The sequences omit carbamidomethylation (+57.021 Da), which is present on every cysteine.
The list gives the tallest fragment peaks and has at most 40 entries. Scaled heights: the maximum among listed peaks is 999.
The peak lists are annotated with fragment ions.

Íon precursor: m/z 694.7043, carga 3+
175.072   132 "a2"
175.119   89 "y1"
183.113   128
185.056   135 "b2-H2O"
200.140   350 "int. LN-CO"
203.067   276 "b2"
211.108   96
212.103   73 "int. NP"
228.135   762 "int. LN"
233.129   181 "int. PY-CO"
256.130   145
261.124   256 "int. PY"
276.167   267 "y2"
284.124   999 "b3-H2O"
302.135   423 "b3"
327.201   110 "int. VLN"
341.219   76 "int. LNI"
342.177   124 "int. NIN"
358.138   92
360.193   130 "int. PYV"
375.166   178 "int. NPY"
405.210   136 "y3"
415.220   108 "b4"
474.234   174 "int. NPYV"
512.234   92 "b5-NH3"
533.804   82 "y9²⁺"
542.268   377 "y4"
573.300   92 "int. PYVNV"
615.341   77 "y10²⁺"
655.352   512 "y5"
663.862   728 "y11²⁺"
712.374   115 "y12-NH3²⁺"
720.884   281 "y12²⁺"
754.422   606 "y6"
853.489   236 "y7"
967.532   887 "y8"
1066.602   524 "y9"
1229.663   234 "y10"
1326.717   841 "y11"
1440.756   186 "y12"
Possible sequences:
  DSVLNINPYVNVVLHETR: 99%
Mods: none | Molecular formula: C92H148N26O29 | Calculated monoisotopic mass: 2081.0906 Da | Precursor mass error: +0.2 ppm | Backbone bonds with an ion: 15 of 17 | Protein's organism: Frankia alni | Precursor neutral mass: 2081.091 Da | Order not fixed by the main ion series: D1-S2, N5-I6

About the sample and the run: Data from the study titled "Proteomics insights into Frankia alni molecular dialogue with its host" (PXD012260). Organism: Frankia alni ACN14a. Protease: trypsin. Instrument of acquisition: Q Exactive.